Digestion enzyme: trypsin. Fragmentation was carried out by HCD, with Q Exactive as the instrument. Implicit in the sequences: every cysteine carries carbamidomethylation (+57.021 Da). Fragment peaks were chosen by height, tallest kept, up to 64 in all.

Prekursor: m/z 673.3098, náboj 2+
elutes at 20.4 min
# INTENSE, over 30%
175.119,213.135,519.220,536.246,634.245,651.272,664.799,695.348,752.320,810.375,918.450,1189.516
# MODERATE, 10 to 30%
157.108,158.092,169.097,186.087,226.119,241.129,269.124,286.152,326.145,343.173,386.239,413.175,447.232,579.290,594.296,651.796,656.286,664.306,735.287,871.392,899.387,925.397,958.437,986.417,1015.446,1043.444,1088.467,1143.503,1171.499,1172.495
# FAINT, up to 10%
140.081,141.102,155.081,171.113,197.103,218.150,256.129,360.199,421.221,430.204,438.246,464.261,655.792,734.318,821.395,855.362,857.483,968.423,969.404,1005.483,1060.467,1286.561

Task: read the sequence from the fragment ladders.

The neutral mass is 1344.605 Da for the 2+ precursor at m/z 673.3098.

Reading the y ions from the C-terminus, with water plus a proton (19.018) as the start:
y1 175.119: +156.101 = R
y3 360.199: +185.080 = maybe A + N, or G + Q; order not shown
y4 447.232: +87.033 = S
y5 594.296: +147.064 = F
y6 695.348: +101.052 = T
y7 810.375: +115.027 = D
y8 925.397: +115.022 = D
y9 1088.467: +163.070 = Y
y10 1189.516: +101.049 = T
Whole peptide (MH+) minus the last y ion: 156.10 = R

b series, read from the N-terminus, starting from a proton (1.007):
b(n) 421.221: +420.214 = a gap, left open
b(n) 536.246: +115.025 = D
b(n) 651.272: +115.026 = D
b(n) 752.320: +101.048 = T
b(n) 899.387: +147.067 = F
b(n) 986.417: +87.030 = S
b(n) 1043.444: +57.027 = G
b(n) 1171.499: +128.055 = Q
The gap from the last b ion to the whole peptide (MH+, less water) is 156.10, which corresponds to R

The sequence assigned to this spectrum is RTYDDTFSGQR, and its computed mass is 1344.606 Da.

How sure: confident
Fragment matches:
y6 695.348
b5 651.272
b4 536.246
precursor-NH3++ 664.799
y7 810.375
y1 175.119
y10 1189.516
b5-NH3 634.245
b4-NH3 519.220
b6 752.320
b5++ 326.145
b9 1043.444
y9 1088.467
y8 925.397
b2-NH3 241.129
a7 871.392
b7 899.387
y1-NH3 158.092
y1-H2O 157.108
y4 447.232
y10-NH3 1172.495
y5 594.296
b10 1171.499
precursor-H2O++ 664.306
a10 1143.503
b6-NH3 735.287
y2-NH3 286.152
y3-NH3 343.173
a9 1015.446
b8 986.417
int GQ 186.087
b6-H2O 734.318
y3 360.199
b8-H2O 968.423
y4-NH3 430.204
b8-NH3 969.404
b3 421.221